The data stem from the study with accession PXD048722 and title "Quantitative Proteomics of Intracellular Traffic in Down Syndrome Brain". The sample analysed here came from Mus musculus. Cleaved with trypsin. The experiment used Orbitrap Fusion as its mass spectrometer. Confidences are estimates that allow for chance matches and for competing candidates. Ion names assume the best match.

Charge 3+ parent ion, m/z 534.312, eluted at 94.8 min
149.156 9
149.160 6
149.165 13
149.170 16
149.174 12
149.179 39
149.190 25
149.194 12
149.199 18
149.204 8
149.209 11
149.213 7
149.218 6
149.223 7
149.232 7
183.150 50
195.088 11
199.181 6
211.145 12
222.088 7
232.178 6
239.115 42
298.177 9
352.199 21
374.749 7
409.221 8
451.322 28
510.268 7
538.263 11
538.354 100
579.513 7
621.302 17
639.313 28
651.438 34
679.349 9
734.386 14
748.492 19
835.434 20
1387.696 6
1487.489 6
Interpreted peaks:
internal PL-28	183.150
internal PL	211.145
b2	239.115
internal PLS	298.177
b3	352.199
y4^2+	374.749
b4	409.221
y1	451.322
a5	510.268
b5	538.263
y2	538.354
b6-18	621.302
b6	639.313
y3	651.438
b7-18	734.386
y4	748.492
b8-18	835.434
Ranked matches: {"THLGETLTPLSK(tmtpro)": "99%"}
Modified residues: a TMTpro tag on K12
Calculated monoisotopic mass: 1599.9157 Da
Share of listed intensity explained: 63%
Bond coverage: 9 of 11
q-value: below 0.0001
Species: Mus musculus
Observed mass: 1599.914 Da
Order not shown by the fragments: T1-H2, L7-T8